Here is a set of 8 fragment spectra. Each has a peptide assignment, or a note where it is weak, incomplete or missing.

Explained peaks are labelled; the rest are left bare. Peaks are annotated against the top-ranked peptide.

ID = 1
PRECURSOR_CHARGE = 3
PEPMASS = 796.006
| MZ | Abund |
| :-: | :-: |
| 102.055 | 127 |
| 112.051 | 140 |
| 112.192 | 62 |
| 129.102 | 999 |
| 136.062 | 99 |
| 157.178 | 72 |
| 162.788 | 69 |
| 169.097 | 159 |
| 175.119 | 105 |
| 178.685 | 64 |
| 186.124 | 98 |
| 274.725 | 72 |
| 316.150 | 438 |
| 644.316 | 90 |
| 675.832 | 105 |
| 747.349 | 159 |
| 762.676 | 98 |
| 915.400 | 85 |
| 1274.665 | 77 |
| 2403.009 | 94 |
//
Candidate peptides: not identified

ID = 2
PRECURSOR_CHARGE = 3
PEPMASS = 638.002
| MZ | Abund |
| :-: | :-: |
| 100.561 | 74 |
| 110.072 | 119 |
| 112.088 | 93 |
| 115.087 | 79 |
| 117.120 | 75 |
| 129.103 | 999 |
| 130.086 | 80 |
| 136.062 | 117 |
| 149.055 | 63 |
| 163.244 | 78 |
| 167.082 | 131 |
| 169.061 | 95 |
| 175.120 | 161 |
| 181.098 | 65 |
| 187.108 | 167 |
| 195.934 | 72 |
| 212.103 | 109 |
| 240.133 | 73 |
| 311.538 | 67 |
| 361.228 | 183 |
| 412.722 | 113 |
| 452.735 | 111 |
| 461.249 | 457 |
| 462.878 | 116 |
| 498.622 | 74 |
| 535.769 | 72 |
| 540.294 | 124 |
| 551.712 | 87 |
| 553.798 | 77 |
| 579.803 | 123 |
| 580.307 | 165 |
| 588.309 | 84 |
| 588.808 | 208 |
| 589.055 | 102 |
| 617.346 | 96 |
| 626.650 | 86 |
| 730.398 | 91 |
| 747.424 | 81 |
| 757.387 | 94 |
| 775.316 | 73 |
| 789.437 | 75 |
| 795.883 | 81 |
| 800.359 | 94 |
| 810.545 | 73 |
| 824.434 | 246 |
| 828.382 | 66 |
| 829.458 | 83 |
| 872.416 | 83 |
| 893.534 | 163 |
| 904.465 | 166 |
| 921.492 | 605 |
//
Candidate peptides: not identified

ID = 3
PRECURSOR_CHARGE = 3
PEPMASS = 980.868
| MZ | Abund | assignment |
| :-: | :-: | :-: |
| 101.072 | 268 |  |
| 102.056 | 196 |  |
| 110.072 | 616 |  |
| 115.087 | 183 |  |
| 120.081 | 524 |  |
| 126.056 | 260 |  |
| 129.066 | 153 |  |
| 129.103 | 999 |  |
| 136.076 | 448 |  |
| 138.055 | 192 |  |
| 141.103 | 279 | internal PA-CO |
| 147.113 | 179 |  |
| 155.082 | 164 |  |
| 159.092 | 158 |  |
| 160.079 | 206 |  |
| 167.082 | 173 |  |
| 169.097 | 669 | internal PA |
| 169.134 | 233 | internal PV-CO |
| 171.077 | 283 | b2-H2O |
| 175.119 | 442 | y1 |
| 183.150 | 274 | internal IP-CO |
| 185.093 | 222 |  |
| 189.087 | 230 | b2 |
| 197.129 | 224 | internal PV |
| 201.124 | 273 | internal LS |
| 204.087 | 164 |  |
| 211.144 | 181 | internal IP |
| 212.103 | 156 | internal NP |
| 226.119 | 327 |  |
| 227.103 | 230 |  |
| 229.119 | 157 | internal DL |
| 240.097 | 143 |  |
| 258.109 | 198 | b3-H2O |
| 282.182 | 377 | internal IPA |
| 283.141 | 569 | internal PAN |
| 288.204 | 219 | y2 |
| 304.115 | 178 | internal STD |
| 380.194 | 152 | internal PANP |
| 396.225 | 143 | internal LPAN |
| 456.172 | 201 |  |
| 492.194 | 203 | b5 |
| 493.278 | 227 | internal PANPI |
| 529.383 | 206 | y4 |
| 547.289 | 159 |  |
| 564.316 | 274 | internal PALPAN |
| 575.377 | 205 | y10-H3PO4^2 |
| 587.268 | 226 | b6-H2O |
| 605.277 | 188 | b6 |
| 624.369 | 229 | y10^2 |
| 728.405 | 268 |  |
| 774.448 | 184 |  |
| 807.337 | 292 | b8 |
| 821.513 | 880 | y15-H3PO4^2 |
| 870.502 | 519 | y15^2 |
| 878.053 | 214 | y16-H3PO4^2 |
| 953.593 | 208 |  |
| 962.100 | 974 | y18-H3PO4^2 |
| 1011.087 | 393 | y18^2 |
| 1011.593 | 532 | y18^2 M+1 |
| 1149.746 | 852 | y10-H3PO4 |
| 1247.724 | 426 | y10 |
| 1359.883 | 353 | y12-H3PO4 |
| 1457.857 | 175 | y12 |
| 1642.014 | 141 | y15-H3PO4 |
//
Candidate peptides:
1. TSSTDLSDIPALPANPIPVIKNS[+79.9663]IKLR (confidence 0.99)

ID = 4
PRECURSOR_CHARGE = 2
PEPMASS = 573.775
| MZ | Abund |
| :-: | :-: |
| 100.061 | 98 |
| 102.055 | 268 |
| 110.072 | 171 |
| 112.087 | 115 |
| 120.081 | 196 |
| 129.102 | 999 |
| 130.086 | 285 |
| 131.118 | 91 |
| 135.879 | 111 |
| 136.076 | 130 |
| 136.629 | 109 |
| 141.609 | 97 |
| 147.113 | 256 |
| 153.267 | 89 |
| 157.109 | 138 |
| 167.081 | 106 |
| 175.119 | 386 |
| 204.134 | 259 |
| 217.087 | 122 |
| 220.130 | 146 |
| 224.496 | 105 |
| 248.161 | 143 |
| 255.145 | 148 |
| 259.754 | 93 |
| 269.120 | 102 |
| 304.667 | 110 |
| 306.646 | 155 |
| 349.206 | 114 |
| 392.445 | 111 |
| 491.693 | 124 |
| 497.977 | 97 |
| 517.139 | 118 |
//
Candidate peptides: not identified

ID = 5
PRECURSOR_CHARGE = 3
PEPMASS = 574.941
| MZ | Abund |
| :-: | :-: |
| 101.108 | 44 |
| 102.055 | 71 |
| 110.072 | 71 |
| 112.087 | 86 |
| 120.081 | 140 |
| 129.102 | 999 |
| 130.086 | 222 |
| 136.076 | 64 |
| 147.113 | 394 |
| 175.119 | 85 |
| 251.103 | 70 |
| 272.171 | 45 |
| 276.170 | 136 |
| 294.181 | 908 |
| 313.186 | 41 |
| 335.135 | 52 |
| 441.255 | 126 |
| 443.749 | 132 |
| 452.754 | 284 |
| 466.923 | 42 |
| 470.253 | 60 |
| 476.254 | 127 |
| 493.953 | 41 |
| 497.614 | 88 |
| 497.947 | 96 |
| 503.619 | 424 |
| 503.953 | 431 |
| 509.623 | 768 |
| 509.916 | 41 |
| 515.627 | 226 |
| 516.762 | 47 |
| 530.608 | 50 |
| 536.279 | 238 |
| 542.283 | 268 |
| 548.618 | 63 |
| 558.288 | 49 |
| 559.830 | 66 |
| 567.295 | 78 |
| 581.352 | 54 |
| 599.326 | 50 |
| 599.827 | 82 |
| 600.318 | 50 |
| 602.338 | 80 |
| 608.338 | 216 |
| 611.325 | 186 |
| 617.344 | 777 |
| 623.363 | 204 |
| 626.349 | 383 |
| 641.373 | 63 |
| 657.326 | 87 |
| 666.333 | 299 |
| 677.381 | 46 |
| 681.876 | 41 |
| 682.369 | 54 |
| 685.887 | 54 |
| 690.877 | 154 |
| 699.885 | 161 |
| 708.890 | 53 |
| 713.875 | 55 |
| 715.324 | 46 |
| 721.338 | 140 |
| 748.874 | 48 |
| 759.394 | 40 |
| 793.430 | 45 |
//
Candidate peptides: unidentified

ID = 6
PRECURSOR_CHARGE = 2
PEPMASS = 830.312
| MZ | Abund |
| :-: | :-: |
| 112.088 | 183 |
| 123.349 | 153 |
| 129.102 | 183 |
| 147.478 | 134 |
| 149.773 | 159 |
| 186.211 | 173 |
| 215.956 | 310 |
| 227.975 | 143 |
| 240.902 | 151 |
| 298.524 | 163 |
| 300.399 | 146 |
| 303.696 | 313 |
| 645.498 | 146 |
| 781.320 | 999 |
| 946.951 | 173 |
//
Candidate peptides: no confident match

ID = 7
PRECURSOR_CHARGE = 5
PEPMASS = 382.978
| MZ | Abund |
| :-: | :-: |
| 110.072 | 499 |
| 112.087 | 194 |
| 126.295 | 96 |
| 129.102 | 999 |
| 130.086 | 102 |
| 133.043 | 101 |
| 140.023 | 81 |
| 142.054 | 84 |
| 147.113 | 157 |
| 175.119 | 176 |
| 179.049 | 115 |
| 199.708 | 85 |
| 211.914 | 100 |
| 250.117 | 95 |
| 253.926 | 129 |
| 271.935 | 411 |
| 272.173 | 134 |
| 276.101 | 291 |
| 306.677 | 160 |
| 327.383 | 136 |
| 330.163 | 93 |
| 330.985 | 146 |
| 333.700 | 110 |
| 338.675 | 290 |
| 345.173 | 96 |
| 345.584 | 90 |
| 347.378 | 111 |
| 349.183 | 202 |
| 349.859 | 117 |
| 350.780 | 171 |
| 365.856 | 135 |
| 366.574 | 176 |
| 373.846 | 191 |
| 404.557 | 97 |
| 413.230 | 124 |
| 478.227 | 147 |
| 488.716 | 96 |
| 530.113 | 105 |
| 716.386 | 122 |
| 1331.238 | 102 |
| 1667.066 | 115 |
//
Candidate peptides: no reliable match

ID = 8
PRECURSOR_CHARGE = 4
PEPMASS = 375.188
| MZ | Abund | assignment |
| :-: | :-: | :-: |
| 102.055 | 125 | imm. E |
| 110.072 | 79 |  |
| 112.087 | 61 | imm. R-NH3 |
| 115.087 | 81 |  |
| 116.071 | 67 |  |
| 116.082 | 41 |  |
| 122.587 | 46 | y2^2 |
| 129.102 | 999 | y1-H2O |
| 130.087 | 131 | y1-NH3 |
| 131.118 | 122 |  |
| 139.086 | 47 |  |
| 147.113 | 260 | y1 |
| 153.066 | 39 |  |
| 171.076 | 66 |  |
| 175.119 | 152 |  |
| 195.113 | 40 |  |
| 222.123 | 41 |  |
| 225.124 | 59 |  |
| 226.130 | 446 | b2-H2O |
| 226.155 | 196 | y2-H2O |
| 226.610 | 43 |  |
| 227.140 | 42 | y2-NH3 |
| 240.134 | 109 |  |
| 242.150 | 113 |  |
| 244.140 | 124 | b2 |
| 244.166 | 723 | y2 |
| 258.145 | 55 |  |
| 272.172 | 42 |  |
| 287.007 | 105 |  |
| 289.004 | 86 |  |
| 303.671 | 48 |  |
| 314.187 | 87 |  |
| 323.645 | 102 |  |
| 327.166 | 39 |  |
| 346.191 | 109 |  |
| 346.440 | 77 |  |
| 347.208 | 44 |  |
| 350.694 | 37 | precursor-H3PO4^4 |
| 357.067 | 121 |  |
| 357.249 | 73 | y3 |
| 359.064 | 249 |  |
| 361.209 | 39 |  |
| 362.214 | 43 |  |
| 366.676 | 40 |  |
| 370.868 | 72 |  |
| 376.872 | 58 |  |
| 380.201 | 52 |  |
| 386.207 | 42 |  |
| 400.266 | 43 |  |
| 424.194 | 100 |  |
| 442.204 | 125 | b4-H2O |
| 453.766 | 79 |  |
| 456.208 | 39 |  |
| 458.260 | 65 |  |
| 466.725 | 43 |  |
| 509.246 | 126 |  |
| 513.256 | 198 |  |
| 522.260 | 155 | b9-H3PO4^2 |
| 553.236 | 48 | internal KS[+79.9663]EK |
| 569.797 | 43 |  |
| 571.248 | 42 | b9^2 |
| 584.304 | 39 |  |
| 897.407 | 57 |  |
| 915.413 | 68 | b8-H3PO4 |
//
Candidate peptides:
1. RSSEEKS[+79.9663]EKIPK (confidence 0.55)
2. RSS[+79.9663]EEKSEKIPK (confidence 0.35)
3. RS[+79.9663]SEEKSEKIPK (confidence 0.10)
The doubt is over which residue is modified.

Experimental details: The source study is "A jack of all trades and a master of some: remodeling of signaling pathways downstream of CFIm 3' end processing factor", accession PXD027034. Origin (species): Homo sapiens. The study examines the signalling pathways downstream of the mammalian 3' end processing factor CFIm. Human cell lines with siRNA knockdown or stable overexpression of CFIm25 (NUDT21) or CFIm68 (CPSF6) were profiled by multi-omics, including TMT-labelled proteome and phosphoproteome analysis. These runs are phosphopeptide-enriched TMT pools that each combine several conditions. The instrument was Q Exactive HF.